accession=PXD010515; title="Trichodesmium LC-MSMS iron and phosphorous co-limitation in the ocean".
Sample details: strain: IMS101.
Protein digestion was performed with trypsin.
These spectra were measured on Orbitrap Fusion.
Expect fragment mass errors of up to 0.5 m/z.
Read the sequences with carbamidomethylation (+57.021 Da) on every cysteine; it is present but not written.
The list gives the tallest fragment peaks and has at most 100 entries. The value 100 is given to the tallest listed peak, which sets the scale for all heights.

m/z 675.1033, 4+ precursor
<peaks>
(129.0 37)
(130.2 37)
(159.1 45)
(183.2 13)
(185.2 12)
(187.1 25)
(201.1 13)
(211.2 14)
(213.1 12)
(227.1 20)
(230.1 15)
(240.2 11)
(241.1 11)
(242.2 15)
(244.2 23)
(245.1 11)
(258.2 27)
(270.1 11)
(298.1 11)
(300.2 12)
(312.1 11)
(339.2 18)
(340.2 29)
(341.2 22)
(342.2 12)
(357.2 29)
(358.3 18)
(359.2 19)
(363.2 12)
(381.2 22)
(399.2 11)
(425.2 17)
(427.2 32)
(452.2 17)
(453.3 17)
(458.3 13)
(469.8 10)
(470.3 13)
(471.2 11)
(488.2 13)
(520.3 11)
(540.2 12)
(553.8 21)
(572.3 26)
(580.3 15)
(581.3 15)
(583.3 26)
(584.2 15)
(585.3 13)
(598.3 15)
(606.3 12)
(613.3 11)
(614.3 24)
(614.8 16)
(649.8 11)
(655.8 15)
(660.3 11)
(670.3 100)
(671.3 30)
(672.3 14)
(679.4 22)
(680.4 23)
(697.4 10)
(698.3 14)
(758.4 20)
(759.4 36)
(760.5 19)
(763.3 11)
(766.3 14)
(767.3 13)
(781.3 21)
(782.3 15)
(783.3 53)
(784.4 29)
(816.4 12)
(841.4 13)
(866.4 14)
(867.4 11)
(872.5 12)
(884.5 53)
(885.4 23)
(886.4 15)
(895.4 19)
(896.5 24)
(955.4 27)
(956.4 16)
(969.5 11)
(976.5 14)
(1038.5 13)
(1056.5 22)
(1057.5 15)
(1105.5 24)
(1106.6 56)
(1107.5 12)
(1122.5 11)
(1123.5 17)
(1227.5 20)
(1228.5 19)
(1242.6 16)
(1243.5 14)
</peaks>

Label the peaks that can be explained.
y2 +PK (244.2) | y3 +H (381.2) | y5 +SD (583.3) | y6 +S (670.3) | y7 +L (783.3) | y8 +T (884.5) | y9 +A (955.4) | y10 +T (1056.5) | y11 +W (1242.6) | b2 +QE (258.2) | b3 +V (357.2) | b4 +I (470.3) | b5 +Q (598.3) | b6 +V (697.4) | b22++ (1227.5) | y1-H2O (129.0) | y2-NH3 (227.1) | y3-H2O (363.2) | y8-H2O (866.4) | y10-H2O (1038.5) | b3-H2O (339.2) | b3-NH3 (340.2) | b4-H2O (452.2) | b5-H2O (580.3) | b5-NH3 (581.3) | b6-NH3 (680.4) | a2 (230.1) | b6-H2O or b12++ (679.4) | immonium W (159.1) | y8 isotope (885.4) | y9 isotope (956.4) | y10 isotope (1057.5)

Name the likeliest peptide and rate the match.
QEVIQVSSKPM(ox)IVWTATLSSDHPK, 99%

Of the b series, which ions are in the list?
b2, b3, b4, b5, b6 and b22.

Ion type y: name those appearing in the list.
y2, y3, y5, y6, y7, y8, y9, y10 and y11.

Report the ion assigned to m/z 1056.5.
m/z 1056.5 is y10: the last 10 residues (TATLSSDHPK), charge 1+.